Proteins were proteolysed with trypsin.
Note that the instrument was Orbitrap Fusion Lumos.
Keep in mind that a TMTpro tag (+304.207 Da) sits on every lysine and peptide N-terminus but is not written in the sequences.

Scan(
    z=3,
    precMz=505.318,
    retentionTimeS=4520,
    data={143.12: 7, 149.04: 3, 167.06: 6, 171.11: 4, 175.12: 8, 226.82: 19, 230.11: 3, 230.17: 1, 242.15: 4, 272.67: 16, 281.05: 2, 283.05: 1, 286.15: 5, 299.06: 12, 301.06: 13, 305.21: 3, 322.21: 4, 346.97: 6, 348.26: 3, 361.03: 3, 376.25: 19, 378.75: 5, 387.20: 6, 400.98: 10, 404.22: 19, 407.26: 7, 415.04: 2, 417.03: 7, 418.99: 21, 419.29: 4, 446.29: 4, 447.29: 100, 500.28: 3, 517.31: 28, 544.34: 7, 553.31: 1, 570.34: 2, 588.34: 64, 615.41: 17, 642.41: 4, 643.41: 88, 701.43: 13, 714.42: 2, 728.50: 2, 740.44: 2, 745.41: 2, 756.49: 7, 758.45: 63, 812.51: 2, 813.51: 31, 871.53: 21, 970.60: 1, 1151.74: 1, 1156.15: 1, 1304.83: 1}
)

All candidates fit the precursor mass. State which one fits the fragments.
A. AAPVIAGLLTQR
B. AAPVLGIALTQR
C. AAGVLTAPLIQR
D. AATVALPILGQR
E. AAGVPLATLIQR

Selected: B, AAPVLGIALTQR.

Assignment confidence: 0.99
Ion assignments:
- 447.29: b2
- 643.41: b4
- 588.34: y5
- 758.45: y7
- 813.51: b6
- 517.31: y4
- 871.53: y8
- 376.25: b1
- 404.22: y3
- 615.41: a4
- 701.43: y6
- 175.12: y1
- 756.49: b5
- 544.34: b3
- 143.12: int LG-CO
- 387.20: y3-NH3
- 286.15: y2-NH3
- 242.15: int GIA
- 419.29: a2
- 171.11: int LG
- 230.11: int TQ
- 348.26: a1
- 305.21: intact tag
- 500.28: y4-NH3
- 570.34: y5-H2O
- 740.44: y7-H2O
- 728.50: a5
- 970.60: y9